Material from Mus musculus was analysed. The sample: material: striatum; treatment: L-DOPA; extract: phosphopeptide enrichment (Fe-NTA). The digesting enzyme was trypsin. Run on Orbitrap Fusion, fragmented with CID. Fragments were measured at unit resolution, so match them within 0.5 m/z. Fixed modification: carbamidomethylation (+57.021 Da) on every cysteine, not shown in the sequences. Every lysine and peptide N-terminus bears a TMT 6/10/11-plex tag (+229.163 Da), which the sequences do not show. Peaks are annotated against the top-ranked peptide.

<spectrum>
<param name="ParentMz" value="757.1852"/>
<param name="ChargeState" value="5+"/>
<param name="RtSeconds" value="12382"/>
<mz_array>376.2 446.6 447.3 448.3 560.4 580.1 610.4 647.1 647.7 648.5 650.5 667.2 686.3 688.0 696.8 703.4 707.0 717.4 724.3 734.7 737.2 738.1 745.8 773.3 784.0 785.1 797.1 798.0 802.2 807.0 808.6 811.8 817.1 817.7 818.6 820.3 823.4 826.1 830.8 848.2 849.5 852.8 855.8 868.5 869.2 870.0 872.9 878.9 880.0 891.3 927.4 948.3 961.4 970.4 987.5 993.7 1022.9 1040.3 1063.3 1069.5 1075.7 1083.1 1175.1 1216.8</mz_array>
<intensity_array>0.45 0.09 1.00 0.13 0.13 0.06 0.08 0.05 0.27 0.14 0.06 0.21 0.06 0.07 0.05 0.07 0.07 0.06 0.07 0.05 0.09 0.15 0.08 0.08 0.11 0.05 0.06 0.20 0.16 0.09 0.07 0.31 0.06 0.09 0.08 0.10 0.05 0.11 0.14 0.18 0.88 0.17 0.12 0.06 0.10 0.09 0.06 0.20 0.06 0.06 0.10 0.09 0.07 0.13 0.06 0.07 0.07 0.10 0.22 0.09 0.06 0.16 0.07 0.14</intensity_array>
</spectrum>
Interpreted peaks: 376.2 is y1; 447.3 is y2; 448.3 is y2 13C; 560.4 is y3; 610.4 is y10 2+; 667.2 is y11 2+; 717.4 is y12 2+; 849.5 is b6-H2O; 970.4 is b16 2+ or b17-H3PO4 2+; 1063.3 is y18 2+; 1083.1 is b18 2+; 1175.1 is b20 2+; 1216.8 is b21-H2O 2+
First choice: HLSNVSSTGSIDMVDS(ph)PQLATLADEVSASLAK, probability 25%; alternatively HLSNVSSTGS(ph)IDMVDSPQLATLADEVSASLAK, probability 20%; alternatively HLSNVSS(ph)TGSIDMVDSPQLATLADEVSASLAK, probability 15%; alternatively HLSNVSST(ph)GSIDMVDSPQLATLADEVSASLAK, probability 10%; alternatively other, probability 30%
Localization is not certain.
Measured neutral mass: 3780.890 Da